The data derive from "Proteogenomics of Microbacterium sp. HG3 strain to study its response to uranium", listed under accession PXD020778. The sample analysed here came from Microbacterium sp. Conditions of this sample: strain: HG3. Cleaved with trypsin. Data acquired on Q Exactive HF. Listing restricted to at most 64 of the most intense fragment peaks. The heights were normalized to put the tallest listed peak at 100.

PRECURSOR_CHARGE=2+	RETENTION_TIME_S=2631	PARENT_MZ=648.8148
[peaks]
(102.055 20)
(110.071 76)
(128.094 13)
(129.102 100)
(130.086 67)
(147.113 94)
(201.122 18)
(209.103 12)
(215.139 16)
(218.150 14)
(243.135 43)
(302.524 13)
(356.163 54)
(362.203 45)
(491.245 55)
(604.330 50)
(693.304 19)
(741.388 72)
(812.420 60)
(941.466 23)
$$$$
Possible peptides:
1. [Gln->pyro-Glu]-QMLEAHIESGAK [confident, 99%]
PTMs: cyclisation to pyroglutamate on the N-terminus; Theoretical neutral mass: 1295.6180 Da; Error: -2.3 ppm; Cleavages seen: 8 of 11; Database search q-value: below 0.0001; Source protein: Glucose-1-phosphate adenylyltransferase (glgC, A0ACD4BAA2); Residues: 136-147; Neutral mass: 1295.615 Da
Assignments:
  102.055 immonium E
  110.071 immonium H
  129.102 y1-H2O
  130.086 y1-NH3
  147.113 y1
  201.122 y2-NH3
  209.103 int(AH)
  215.139 int(LE-CO)
  218.150 y2
  243.135 int(LE)
  356.163 b3
  362.203 y4
  491.245 y5
  604.330 y6
  693.304 b6
  741.388 y7
  812.420 y8
  941.466 y9